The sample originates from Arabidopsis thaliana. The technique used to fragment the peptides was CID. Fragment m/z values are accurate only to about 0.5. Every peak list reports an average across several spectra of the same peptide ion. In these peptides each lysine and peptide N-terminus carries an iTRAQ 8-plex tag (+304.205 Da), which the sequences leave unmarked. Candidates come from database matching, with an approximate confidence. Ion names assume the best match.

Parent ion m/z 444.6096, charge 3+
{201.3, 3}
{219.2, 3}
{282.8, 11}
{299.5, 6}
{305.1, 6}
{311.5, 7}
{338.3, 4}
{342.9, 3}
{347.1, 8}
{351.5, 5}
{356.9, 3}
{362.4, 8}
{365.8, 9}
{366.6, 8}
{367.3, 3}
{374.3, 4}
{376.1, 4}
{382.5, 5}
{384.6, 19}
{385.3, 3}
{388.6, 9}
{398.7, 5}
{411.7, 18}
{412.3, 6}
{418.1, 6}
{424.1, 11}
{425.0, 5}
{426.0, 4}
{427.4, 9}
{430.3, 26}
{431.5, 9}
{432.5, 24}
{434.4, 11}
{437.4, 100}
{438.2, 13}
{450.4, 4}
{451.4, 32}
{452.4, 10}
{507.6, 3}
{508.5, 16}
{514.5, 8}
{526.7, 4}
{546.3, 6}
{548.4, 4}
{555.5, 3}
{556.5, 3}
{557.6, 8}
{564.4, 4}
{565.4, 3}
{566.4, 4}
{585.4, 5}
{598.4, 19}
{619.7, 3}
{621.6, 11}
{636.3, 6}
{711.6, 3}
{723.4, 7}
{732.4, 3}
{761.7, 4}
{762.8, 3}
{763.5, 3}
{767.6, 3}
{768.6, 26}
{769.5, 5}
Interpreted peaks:
y2^2 or b3^2: 282.8
b1: 362.4
b5^2 or y4^2: 384.6
b6-18^2: 432.5
y1-17: 434.4
y1: 451.4
y1 M+1: 452.4
y3: 621.6
b4: 711.6
y4 or b5: 768.6
Match: GTTFGLK, fairly confident
Modified residues: only the fixed ones
Calculated monoisotopic mass: 1330.8070 Da
Explained intensity: 26%
Backbone bonds with an ion: 3 of 6
Residues the ladder does not order: T2-F4, G5-L6